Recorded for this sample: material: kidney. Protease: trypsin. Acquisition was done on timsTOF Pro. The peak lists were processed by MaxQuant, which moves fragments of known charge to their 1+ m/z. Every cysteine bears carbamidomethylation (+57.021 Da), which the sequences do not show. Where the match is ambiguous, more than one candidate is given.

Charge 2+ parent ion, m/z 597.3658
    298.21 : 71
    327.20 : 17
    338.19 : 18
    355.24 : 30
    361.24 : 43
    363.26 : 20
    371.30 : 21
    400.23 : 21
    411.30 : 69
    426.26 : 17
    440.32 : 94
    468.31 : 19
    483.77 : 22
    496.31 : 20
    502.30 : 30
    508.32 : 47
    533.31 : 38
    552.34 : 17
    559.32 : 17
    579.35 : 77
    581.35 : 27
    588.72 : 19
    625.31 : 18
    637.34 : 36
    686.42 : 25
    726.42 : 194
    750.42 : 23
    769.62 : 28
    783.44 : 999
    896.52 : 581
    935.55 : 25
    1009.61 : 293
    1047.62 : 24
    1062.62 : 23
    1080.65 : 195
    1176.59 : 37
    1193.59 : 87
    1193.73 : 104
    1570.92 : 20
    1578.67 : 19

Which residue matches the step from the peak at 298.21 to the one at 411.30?
Observed difference: 113.09. Matching residue: leucine or isoleucine (L/I). Residue mass: 113.08.

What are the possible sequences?
IAILGFAFK[hydroxyisobutyryl]K (0.90)

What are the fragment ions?
298.21 b3; 361.24 y2; 411.30 b4; 440.32 a5; 468.31 b5; 508.32 y3; 579.35 y4; 686.42 b7; 726.42 y5; 783.44 y6; 896.52 y7; 1009.61 y8; 1047.62 b9; 1080.65 y9; 1193.73 p

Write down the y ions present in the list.
y2, y3, y4, y5, y6, y7, y8 and y9.